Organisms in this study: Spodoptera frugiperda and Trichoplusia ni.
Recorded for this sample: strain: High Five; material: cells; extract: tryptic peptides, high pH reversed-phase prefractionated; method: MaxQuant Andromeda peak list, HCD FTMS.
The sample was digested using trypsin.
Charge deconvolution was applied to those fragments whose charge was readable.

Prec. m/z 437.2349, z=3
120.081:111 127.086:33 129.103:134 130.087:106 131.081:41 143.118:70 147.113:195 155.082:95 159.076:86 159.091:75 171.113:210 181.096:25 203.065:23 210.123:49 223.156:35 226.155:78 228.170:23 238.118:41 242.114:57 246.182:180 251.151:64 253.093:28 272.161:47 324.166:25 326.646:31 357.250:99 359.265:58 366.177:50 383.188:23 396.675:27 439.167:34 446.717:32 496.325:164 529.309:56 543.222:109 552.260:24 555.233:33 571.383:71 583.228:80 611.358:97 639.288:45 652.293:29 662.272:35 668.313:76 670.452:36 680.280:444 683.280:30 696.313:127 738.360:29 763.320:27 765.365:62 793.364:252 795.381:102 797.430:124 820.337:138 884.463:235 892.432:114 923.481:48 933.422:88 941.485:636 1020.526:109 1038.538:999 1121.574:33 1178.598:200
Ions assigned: 147.113 [y(1)]; 246.182 [y(2)]; 359.265 [y(3)]; 496.325 [y(4)]; 611.358 [y(5)]; 797.430 [y(6)]; 884.463 [y(7)]; 941.485 [y(8)]; 1038.538 [y(9)]; 171.113 [b(2)]; 272.161 [b(3)]; 129.103 [y(1)-H2O]; 130.087 [y(1)-NH3]; 228.170 [y(2)-H2O]; 923.481 [y(8)-H2O]; 1020.526 [y(9)-H2O]; 1121.574 [y(10)-H2O]; 1178.598 [y(11)-H2O]; 933.422 [b(9)-H2O]; 143.118 [a(2)]; 127.086 [internal PG-CO]; 131.081 [internal GT-CO]; 155.082 [internal PG]; 159.076 [internal GT]; 223.156 [internal HI-CO]; 242.114 [internal PGS]; 251.151 [internal HI]; 253.093 [internal DH]; 366.177 [internal DHI]; 543.222 [internal PGSWD]; 552.260 [internal WDHI]; 680.280 [internal PGSWDH]; 159.091 [immonium W]
Best candidate: LGTPGSWDHIVK
How sure: 99%
Chemical formula: C60H92N16O17; Calculated mass: 1308.6826 Da; Intensity explained: 72%